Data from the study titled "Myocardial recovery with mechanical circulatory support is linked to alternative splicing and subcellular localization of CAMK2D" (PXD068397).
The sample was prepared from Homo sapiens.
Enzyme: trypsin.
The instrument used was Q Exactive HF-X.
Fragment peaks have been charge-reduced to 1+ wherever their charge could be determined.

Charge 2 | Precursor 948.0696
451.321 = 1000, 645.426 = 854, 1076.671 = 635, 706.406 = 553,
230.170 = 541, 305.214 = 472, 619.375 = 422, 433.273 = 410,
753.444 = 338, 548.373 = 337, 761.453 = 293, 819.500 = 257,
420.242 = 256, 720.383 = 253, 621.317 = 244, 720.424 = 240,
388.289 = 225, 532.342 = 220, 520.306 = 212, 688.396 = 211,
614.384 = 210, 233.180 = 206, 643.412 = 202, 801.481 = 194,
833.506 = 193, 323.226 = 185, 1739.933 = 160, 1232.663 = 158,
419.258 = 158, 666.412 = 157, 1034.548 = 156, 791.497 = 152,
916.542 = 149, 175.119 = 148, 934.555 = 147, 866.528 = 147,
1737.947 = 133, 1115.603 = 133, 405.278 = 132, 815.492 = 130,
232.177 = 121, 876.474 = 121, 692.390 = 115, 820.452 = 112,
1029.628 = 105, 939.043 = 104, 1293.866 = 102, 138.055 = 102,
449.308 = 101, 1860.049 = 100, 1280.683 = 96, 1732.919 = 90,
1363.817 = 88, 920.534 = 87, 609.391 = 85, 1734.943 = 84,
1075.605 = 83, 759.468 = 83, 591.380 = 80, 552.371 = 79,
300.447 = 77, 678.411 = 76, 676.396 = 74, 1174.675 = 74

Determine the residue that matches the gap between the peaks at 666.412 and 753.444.
The gap comes to 87.032. The residue that fits is serine (S), residue mass 87.032.

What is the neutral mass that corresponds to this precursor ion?
Evaluating 2 × (m/z − 1.00728) gives 1894.125 Da.

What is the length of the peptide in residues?
13 residues in total.

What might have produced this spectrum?
(tmtpro)-QVSSIPIISGGTK(tmtpro)
Posterior probability: 0.90
Alternatives: -

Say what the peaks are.
whole tag = 305.214 | a1 = 405.278 | b1 = 433.273 | y1 = 451.321 | b2 = 532.342 | y2 = 552.371 | a3 = 591.380 | y3 = 609.391 | b3 = 619.375 | y4 = 666.412 | a4 = 678.411 | b4-H2O = 688.396 | b4 = 706.406 | y5 = 753.444 | b5-H2O = 801.481 | y6 = 866.528 | b6 = 916.542 | b7 = 1029.628 | y8 = 1076.671 | y11 = 1363.817

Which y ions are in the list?
y1, y2, y3, y4, y5, y6, y8 and y11.